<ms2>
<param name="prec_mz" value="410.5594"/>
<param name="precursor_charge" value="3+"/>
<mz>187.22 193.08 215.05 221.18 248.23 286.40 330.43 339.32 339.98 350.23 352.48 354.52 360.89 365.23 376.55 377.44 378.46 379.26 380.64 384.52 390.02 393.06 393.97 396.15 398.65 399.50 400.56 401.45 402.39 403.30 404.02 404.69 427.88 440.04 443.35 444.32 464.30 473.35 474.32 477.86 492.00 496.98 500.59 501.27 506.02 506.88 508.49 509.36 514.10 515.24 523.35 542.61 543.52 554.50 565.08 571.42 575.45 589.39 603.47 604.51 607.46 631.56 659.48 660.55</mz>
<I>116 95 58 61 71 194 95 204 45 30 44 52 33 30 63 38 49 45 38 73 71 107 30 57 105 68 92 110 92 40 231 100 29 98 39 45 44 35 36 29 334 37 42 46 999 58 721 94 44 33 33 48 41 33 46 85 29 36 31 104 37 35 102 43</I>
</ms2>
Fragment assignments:
mz,ion
187.22,a2
248.23,y2
286.40,y5++
330.43,b6++
339.32,y9+++
404.69,precursor-H2O+++
440.04,y8++
474.32,y4
492.00,b9++
508.49,y9++
571.42,y5
659.48,b6
660.55,b6 M+1
Sequence: TLHGLHPPETK
Probability: 99%
Monoisotopic mass: 1228.6564 Da
Precursor error: -0.0 ppm
Explained intensity: 37%
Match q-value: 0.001
Residues the ladder does not order: T1-L2, G4-H6, P8-E9, T10-K11

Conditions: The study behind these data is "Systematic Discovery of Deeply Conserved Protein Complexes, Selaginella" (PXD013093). Sample organism: Selaginella moellendorffii. Conditions of this sample: run type: fraction series; material: green tissue; extract: native protein extract, size exclusion chromatography; fraction: SEC fraction 06. Peptides were produced with trypsin as the protease. Instrument | Orbitrap Fusion Lumos. Fragment tolerance: 0.5 m/z.